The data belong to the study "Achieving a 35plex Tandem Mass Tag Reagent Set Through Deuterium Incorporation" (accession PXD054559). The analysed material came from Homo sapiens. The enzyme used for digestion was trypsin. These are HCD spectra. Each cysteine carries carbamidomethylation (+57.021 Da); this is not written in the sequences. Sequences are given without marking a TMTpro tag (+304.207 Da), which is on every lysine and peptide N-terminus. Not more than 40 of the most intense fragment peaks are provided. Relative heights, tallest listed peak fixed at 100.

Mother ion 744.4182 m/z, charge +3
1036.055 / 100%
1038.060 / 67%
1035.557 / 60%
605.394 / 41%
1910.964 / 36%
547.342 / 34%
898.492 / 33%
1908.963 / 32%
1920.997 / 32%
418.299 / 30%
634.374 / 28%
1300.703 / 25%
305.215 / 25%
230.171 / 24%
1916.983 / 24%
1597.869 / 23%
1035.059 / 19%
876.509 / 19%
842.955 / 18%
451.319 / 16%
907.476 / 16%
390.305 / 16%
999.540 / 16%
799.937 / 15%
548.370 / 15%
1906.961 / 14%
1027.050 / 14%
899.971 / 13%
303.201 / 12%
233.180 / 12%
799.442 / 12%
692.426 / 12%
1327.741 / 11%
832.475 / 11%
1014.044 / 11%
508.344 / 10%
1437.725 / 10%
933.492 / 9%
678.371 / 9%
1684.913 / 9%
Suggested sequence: none found